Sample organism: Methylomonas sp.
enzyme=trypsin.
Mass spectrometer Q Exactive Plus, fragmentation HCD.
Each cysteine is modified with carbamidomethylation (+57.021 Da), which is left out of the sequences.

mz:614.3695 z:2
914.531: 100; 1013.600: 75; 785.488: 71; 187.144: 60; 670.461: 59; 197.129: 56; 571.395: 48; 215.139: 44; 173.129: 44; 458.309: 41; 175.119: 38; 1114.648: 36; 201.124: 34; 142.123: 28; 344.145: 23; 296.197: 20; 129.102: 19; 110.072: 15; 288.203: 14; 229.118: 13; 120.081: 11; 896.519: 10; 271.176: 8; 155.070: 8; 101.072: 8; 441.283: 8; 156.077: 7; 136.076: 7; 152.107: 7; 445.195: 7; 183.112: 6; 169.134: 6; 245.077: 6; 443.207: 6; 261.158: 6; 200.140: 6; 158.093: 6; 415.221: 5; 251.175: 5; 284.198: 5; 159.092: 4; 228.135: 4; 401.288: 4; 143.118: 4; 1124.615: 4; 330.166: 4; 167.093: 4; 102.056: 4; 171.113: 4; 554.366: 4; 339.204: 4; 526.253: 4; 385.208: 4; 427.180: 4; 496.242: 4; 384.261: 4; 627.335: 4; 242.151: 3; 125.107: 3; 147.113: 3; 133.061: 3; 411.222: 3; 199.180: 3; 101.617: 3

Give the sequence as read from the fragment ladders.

With m/z 614.3695 and charge 2+, the precursor has a neutral mass of 1226.724 Da.

y ladder, read from the C-terminal end, beginning with water plus a proton (19.018):
y1 175.119: +156.101 = R
y2 288.203: +113.084 = L/I
y3 401.288: +113.085 = L/I
y4 458.309: +57.021 = G
y5 571.395: +113.086 = L/I
y6 670.461: +99.066 = V
y7 785.488: +115.027 = D
y8 914.531: +129.043 = E
y9 1013.600: +99.069 = V
y10 1114.648: +101.048 = T
Mass difference, last y ion to MH+: 113.08 = L/I

The sequence assigned to this spectrum is ITVEDVIGLIR, and its computed mass is 1226.723 Da. The steps do not tell L from I, so the letters chosen there are not shown by the ladders.

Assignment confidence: firm, 99%
Fragment ions: 175.12 -> y1, 288.20 -> y2, 401.29 -> y3, 458.31 -> y4, 571.40 -> y5, 670.46 -> y6, 785.49 -> y7, 914.53 -> y8, 1013.60 -> y9, 1114.65 -> y10, 215.14 -> b2, 158.09 -> y1-NH3, 271.18 -> y2-NH3, 384.26 -> y3-NH3, 441.28 -> y4-NH3, 554.37 -> y5-NH3, 896.52 -> y8-H2O, 197.13 -> b2-H2O, 296.20 -> b3-H2O, 187.14 -> a2, 143.12 -> int(IG-CO), 171.11 -> int(IG), 173.13 -> int(TV-CO), 183.11 -> int(TV-H2O), 201.12 -> int(TV), 229.12 -> int(VE), 245.08 -> int(ED), 284.20 -> int(IGL), 330.17 -> int(TVE), 344.15 -> int(VED), 385.21 -> int(DVIG), 445.20 -> int(TVED), 102.06 -> Imm-E